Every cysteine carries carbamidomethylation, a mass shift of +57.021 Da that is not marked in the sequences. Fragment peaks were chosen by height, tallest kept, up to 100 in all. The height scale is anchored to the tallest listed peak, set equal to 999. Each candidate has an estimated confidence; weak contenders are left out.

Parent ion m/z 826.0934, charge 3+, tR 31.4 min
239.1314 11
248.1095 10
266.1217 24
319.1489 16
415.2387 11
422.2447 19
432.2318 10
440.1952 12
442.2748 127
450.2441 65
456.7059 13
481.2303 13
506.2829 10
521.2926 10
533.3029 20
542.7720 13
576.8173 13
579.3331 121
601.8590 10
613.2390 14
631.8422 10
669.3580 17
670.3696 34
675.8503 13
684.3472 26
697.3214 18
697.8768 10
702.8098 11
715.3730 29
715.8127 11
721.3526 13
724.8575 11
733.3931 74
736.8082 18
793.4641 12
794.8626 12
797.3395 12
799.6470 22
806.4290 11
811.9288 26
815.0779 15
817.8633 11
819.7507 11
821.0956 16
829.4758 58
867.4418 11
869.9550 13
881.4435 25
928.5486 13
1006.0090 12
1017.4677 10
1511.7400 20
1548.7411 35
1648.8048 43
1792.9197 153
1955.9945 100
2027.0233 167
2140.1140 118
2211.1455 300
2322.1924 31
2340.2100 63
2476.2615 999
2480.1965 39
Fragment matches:
442.2748	y4
579.3331	y5
829.4758	y7
415.2387	y7^2
928.5486	y8
533.3029	y9^2
576.8173	y10^2
669.3580	y13^2
697.8768	y14^2
733.3931	y15^2
1792.9197	y20
1955.9945	y21
2027.0233	y22
2140.1140	y23
2211.1455	y24
266.1217	b2
450.2441	b4
521.2926	b5
684.3472	b6
1548.7411	b18
631.8422	y12-H2O^2
2322.1924	y25-NH3
248.1095	b2-H2O
319.1489	b3-H2O
432.2318	b4-H2O
697.3214	b17-H2O^2
2476.2615	prec
Call: HQALAYGGGGVAGGGASHVLHHPGLR [high]
Mods: none; Chemical formula: C108H166N38O30; Theoretical neutral mass: 2475.2632 Da; Mass error: -2.0 ppm; Bonds covered: 14 of 25; Measured neutral mass: 2475.258 Da; Order not fixed by the main ion series: H1-Q2, G7-V11, G14-A16, L20-H21, P23-R26

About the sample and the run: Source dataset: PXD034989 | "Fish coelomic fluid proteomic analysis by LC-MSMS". The digesting enzyme was trypsin. Acquired on timsTOF Pro.